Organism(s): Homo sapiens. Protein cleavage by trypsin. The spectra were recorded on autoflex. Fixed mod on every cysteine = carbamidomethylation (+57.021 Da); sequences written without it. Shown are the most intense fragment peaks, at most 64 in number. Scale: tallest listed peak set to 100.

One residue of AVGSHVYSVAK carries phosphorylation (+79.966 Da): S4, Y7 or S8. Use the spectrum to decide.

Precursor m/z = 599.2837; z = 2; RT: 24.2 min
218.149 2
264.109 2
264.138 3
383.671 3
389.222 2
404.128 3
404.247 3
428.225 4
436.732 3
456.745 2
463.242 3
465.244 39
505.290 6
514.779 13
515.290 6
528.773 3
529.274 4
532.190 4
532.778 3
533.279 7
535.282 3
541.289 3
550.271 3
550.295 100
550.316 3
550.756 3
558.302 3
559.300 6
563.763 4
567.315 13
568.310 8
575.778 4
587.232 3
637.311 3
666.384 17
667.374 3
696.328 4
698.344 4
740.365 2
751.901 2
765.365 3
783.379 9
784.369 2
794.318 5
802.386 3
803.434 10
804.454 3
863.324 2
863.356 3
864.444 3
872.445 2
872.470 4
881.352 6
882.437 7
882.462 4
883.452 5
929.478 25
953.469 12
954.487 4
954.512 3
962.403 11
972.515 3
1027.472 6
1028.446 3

Checked against y5 at 567.315, y6 at 666.384 and y7 at 803.434: S4 fits, no fit for Y7. y5 at 567.315, y6 at 666.384 and y7 at 803.434: consistent with S4, not with S8. Modification site S4, peptide AVGS[+79.9663]HVYSVAK.

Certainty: very high, 99%
Peaks accounted for: 218.15 [y2], 404.25 [y4], 436.73 [y8-98^2], 465.24 [y9-98^2], 514.78 [y10-98^2], 532.19 [b5], 533.28 [b6-98], 550.30 [p-98^2], 563.76 [y10^2], 567.32 [y5], 666.38 [y6], 783.38 [b8-98], 794.32 [b7], 803.43 [y7], 863.36 [b8-18], 872.47 [y8-98], 881.35 [b8], 882.44 [b9-98], 929.48 [y9-98], 953.47 [b10-98], 962.40 [b9-18], 1027.47 [y9]